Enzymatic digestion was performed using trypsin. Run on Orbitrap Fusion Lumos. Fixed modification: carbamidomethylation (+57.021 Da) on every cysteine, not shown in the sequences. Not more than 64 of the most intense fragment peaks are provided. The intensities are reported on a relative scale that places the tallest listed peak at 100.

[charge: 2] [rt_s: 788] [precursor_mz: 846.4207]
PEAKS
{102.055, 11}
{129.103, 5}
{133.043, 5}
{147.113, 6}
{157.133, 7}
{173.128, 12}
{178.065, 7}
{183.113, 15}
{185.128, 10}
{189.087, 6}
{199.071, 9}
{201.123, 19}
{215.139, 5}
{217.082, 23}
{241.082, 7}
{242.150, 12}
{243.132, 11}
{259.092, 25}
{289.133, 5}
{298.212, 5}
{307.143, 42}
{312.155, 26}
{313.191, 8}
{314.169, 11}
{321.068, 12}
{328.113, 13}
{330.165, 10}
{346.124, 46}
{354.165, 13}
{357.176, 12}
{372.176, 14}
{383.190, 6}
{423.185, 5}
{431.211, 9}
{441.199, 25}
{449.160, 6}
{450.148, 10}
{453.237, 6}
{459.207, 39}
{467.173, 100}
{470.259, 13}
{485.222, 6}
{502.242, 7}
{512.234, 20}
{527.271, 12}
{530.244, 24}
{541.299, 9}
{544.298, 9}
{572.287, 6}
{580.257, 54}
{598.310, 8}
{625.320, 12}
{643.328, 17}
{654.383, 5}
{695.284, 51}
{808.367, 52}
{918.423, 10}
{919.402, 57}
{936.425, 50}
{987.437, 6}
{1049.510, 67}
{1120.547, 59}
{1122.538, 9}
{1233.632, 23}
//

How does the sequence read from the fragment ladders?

Taking the precursor at m/z 846.4207 with its charge of 2+, we get a neutral mass of 1690.827 Da.

Here is the y series, read from the C-terminus and starting from water plus a proton (19.018):
y1 147.113: +128.095 = K
y2 307.143: +160.030 = C(+57.02)
y3 467.173: +160.030 = C(+57.02)
y4 580.257: +113.084 = L/I
y5 695.284: +115.027 = D
y6 808.367: +113.083 = L/I
y7 936.425: +128.058 = Q
y8 1049.510: +113.085 = L/I
y9 1120.547: +71.037 = A
y10 1233.632: +113.085 = L/I
Mass difference, last y ion to MH+: 458.20 = a gap of unknown composition

b ladder from the N-terminus, baseline proton = 1.007:
b2 201.123: +200.116 = possibly L/I + S, or T + V (order not shown)
b3 330.165: +129.042 = E
b4 459.207: +129.042 = E
b5 572.287: +113.080 = L/I
b6 643.328: +71.041 = A

That gives {200.116}EELALQLDLCCK; these steps do not settle the rest. L stands for leucine or isoleucine, which have the same mass.

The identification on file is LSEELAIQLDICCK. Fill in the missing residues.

- LS: calculated 200.116, observed 200.116
Whole peptide: calculated 1690.827 Da, measured 1690.827.

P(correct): 99%
Annotated peaks: immonium E 102.055; y1-H2O 129.103; immonium C(cam) 133.043; y1 147.113; int(LA-CO) 157.133; a2 173.128; b2-H2O 183.113; int(LA) 185.128; int(SE-CO) 189.087; int(SE-H2O) 199.071; b2 201.123; int(EL-CO) 215.139; int(SE) 217.082; int(EE-H2O) 241.082; int(IQ) 242.150; int(EL) 243.132; int(EE) 259.092; y2-H2O 289.133; int(LAI) 298.212; y2 307.143; b3-H2O 312.155; int(ELA) 314.169; int(CC) 321.068; int(SEE-H2O) 328.113; b3 330.165; int(SEE) 346.124; int(EEL-H2O) 354.165; int(QLD) 357.176; int(EEL) 372.176; a4 431.211; b4-H2O 441.199; y3-H2O 449.160; y3-NH3 450.148; b4 459.207; y3 467.173; int(IQLD) 470.259; a5 544.298; b5 572.287; y4 580.257; b6-H2O 625.320; b6 643.328; y5 695.284; y6 808.367; y7-H2O 918.423; y7-NH3 919.402; y7 936.425; y8 1049.510; y9 1120.547; y10 1233.632